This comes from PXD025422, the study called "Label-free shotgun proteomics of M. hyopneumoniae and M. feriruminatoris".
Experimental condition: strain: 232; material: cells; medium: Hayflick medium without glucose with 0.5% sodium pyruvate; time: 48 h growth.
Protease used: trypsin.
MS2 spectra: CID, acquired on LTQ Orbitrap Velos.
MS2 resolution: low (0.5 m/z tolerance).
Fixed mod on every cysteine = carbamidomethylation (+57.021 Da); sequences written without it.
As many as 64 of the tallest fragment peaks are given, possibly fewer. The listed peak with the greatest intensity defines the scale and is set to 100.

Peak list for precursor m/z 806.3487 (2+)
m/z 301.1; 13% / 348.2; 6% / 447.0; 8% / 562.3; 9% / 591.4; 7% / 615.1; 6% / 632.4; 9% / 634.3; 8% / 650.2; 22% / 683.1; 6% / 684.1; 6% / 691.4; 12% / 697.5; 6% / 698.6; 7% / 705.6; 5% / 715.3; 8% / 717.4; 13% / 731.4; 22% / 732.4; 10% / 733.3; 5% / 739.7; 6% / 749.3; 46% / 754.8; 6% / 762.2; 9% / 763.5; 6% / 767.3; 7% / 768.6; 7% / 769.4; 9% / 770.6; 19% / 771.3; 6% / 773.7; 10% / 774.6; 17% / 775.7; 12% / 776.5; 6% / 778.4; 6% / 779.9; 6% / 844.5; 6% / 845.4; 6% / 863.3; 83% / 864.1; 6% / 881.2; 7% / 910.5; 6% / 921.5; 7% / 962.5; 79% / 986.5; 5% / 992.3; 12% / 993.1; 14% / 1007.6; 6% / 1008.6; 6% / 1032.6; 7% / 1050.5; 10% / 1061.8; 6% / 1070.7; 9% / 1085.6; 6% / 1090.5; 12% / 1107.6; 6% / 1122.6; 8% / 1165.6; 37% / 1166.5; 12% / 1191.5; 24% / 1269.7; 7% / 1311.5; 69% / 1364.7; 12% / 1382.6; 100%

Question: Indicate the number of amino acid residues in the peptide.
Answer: 16 amino acid residues.

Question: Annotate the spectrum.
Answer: 1382.6 b14, 863.3 y9, 962.5 y10, 1311.5 b13, 749.3 b7, 1191.5 y12, 731.4 b7-H2O, 650.2 b6, 301.1 y3, 1090.5 y11, 691.4 y7, 1364.7 b14-H2O, 1050.5 b10, 632.4 b6-H2O, 562.3 y6, 921.5 b9, 1107.6 b11, 864.1 y9 isotope, 778.4 a8

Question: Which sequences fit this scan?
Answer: SGFETQVGDEGGFAPN
P(correct): 99%

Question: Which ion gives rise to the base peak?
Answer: The peak at m/z 1382.6 is assigned to b14, which represents the first 14 residues (SGFETQVGDEGGFA), charge 1+.

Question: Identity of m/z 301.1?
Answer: m/z 301.1 is y3: the last 3 residues (APN), charge 1+.